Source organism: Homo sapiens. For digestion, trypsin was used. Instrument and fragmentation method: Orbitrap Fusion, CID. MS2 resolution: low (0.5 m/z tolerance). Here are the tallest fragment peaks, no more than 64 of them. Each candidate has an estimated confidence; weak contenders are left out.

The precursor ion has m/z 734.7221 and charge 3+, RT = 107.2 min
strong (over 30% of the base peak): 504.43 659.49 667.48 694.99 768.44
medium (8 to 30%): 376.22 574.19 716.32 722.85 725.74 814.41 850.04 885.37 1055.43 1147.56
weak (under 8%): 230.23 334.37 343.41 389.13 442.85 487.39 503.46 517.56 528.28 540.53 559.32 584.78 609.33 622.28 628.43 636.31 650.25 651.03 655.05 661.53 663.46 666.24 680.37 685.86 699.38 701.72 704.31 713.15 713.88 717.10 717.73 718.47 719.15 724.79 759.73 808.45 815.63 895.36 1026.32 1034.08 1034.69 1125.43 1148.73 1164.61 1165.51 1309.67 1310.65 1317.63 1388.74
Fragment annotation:
376.22,y1 +K[TMT6plex]
504.43,y2 +Q
667.48,y3 +Y
814.41,y4 +F
885.37,y5 +A
1055.43,y6 +K[Acetyl]
528.28,y6++
584.78,y7++ +I
699.38,y9++ +ND
559.32,b3 +[TMT6plex]-SEI
1147.56,b8
574.19,b8++
1317.63,b9 +K[Acetyl]
659.49,b9++
1388.74,b10 +A
694.99,b10++
768.44,b11++ +F
850.04,b12++ +Y
1148.73,b8 13C
Leading candidate: [TMT6plex]-SEIDMNDIK[Acetyl]AFYQK[TMT6plex] (confidence 99%)
PTMs: a TMT 6/10/11-plex tag on the N-terminus, acetylation on K9 and a TMT 6/10/11-plex tag on K14; Calculated mass: 2201.1444 Da; Precursor mass error: +0.0 ppm; Share of listed intensity explained: 69%; Cleavages seen: 9 of 13